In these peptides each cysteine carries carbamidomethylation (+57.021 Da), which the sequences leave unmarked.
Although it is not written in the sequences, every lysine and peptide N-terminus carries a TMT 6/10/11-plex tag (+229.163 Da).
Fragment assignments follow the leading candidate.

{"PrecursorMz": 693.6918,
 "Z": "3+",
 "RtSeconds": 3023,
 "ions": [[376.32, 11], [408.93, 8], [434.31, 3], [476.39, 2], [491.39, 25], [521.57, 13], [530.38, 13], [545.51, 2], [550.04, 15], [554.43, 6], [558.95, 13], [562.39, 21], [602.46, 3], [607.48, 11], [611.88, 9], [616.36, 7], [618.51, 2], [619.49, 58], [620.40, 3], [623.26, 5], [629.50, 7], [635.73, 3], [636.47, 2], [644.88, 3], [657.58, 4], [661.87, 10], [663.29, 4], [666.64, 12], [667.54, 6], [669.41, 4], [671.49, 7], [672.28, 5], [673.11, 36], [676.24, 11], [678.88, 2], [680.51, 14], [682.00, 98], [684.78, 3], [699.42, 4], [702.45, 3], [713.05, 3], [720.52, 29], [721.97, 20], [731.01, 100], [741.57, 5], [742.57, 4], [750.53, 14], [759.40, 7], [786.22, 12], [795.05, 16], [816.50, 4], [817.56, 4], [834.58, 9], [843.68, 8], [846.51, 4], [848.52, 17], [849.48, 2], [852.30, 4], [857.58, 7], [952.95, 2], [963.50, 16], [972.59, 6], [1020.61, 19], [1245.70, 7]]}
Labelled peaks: y1 +K = 376.32, y2 +D = 491.39, y3 +A = 562.39, y4 +G = 619.49, y6 +NT = 834.58, y8++ +PQ = 530.38, y9++ +G = 558.95, y10++ +D = 616.36, b3 +MVM(ox) = 607.48, b5 +IQ = 848.52, b6 +D = 963.50, b7 +G = 1020.61, b9 +PQ = 1245.70, b11++ +NT = 731.01, b13++ +GA = 795.05, y4-NH3 = 602.46, y6-H2O = 816.50, y8-H2O++ = 521.57, y9-H2O++ = 550.04, b11-H2O++ = 721.97, b12-H2O++ = 750.53, b13-H2O++ = 786.22, y11++ or b10++ = 680.51, y5 or b4 = 720.52, y4 isotope = 620.40, b5 isotope = 849.48
Assignment: MVM(ox)IQDGPQNTGADK
Match confidence: about even
Other contenders: M(ox)VMIQDGPQNTGADK - about even
Same sequence; the site is what is uncertain.
Protein: Far upstream element-binding protein 1 (FUBP1, Q96AE4) | Location: 219-233 | Species: Homo sapiens

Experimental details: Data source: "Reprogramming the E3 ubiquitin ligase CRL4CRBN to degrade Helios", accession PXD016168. Species of origin: Homo sapiens. Experimental condition: run type: fraction series; strain: Jurkat; material: cells; health: T-cell acute lymphoblastic leukemia cell line; time: 4 hours; tmt channels: vehicle (DMSO) x3, ALV1 1 µM, ALV2 1 µM; fraction: 11. Digest: trypsin. Data were collected with CID fragmentation on Orbitrap Fusion Lumos. Fragment masses are of low resolution, good to about 0.5 m/z.